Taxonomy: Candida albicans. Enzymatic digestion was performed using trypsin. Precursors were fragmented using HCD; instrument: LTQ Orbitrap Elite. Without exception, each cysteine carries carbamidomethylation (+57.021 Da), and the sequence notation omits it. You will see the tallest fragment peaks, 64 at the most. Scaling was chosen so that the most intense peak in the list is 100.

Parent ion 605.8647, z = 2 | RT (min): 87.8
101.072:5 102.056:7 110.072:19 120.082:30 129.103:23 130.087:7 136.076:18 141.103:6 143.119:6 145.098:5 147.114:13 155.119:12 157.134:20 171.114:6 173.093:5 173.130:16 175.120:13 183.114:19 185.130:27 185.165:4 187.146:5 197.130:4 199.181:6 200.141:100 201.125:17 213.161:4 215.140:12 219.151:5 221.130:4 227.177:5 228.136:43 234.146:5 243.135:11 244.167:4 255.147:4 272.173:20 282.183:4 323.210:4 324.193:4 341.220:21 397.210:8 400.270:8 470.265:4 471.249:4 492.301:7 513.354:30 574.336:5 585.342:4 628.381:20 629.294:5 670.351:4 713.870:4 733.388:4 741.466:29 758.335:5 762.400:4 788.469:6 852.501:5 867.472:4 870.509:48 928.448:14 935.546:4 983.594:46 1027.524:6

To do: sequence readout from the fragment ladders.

The precursor, m/z 605.8647 with charge state 2+, has neutral mass 1209.715 Da.

y series | from C-terminus | start H2O + H+ (19.018):
y1 175.120: +156.102 = R
y2 272.173: +97.053 = P
y3 400.270: +128.097 = K
y4 513.354: +113.084 = L/I
y5 628.381: +115.027 = D
y6 741.466: +113.085 = L/I
y7 870.509: +129.043 = E
y8 983.594: +113.085 = L/I
Between the last y ion and the whole peptide (MH+): 227.13 = a mass that would fit A + R, or L/I + N, or Q + V

b series, N-terminal end first, starting from the mass of a proton (1.007):
b2 228.136: +227.129 = a mass that would fit A + R, or L/I + N, or Q + V
b3 341.220: +113.084 = L/I
b4 470.265: +129.045 = E

These singly charged ions give only part of the sequence: <227.129>LELDLKPR. Leu and Ile weigh the same, so both are written L.

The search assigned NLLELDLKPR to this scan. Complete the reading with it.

227.129 = NL (calculated 227.127)
Its calculated mass is 1209.708 Da, and the precursor gives 1209.715.

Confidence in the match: confident
Fragment ions:
200.14	a2
870.51	y7
983.59	y8
228.14	b2
513.35	y4
741.47	y6
341.22	b3
628.38	y5
272.17	y2
175.12	y1
215.14	internal LE-CO
243.14	internal LE
400.27	y3
492.30	y8(2+)
102.06	imm. E
199.18	internal LL-CO
852.50	y7-H2O
227.18	internal LL
470.27	b4
255.15	y2-NH3
471.25	internal LELD
323.21	b3-H2O
324.19	b3-NH3